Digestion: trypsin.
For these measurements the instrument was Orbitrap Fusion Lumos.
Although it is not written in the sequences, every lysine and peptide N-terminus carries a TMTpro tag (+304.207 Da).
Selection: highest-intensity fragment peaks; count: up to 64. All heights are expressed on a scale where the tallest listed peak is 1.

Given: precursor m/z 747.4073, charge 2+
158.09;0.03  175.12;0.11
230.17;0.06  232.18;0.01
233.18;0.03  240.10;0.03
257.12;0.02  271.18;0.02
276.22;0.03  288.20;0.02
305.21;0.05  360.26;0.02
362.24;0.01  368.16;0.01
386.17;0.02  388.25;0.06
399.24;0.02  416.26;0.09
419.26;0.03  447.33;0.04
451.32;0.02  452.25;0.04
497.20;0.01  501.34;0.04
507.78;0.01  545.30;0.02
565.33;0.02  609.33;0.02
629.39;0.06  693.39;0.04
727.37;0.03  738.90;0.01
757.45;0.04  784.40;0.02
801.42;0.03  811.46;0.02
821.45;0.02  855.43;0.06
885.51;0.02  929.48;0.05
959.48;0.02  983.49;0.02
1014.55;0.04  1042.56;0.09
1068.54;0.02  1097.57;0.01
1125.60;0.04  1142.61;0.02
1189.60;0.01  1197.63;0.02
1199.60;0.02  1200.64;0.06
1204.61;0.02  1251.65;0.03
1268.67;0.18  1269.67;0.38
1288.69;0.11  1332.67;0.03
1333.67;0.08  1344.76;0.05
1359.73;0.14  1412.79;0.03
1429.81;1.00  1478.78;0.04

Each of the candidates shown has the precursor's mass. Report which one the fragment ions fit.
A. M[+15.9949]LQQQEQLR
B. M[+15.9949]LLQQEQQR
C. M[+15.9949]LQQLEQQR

Select A (M[+15.9949]LQQQEQLR). b and y ions with a match: 11 for A, 5 for B and 8 for C.

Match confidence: 99%
Peak annotations:
m/z 175.12: y1+
m/z 1042.56: y8+
m/z 416.26: y3+
m/z 629.39: b3-CH4SO+
m/z 929.48: y7+
m/z 305.21: cleaved tag
m/z 693.39: b3+
m/z 757.45: b4-CH4SO+
m/z 452.25: b1+
m/z 1014.55: b6-CH4SO+
m/z 501.34: b2-CH4SO+
m/z 801.42: y6+
m/z 158.09: y1-NH3+
m/z 885.51: b5-CH4SO+
m/z 1142.61: b7-CH4SO+
m/z 271.18: y2-NH3+
m/z 565.33: b2+
m/z 288.20: y2+
m/z 821.45: b4+
m/z 399.24: y3-NH3+
m/z 784.40: y6-NH3+
m/z 545.30: y4+
m/z 738.90: prec-NH3++